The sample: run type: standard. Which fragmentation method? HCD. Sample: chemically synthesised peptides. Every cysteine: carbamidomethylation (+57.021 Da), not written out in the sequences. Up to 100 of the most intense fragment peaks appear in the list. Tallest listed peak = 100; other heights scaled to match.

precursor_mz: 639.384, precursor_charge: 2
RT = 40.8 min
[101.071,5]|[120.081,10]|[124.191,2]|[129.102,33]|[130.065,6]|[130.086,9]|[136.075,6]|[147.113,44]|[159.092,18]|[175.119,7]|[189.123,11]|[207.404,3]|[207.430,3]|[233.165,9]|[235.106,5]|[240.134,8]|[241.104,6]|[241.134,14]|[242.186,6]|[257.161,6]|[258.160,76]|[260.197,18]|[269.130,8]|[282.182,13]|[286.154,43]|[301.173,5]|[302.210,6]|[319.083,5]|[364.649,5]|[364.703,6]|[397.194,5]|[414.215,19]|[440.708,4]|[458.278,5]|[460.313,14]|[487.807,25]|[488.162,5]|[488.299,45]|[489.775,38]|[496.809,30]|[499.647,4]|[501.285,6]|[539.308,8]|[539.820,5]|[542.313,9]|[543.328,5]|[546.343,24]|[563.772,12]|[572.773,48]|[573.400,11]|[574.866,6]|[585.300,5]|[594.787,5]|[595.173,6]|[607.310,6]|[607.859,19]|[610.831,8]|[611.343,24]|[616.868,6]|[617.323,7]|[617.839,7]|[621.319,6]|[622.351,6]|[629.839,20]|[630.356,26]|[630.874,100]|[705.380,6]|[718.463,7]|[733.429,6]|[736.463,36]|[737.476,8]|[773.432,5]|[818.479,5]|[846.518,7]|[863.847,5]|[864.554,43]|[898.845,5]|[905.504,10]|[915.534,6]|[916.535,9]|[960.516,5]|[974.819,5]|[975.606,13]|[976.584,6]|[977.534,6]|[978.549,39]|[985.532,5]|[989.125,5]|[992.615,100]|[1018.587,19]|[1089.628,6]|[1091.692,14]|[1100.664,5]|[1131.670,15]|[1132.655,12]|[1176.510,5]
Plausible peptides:
#1 WVQKYISLLK	99%
Matched intensity: 59%; Bonds covered: 9 of 9; Measured neutral mass: 1276.753 Da; Residues whose order the peaks leave open: none
Peak identities:
147.11  y1
260.20  y2
460.31  y4
573.40  y5
736.46  y6
864.55  y7
992.62  y8
496.81  y8^2+
1091.69  y9
546.34  y9^2+
286.15  b2
414.22  b3
542.31  b4
705.38  b5
905.50  b7
1018.59  b8
1131.67  b9
129.10  y1-H2O
130.09  y1-NH3
242.19  y2-H2O
718.46  y6-H2O
975.61  y8-NH3
487.81  y8-H2O^2+
488.30  y8-NH3^2+
397.19  b3-NH3
501.29  b8-NH3^2+
258.16  a2
630.87  parent-NH3^2+
257.16  QK internal
101.07  imm(Q)
136.08  imm(Y)
159.09  imm(W)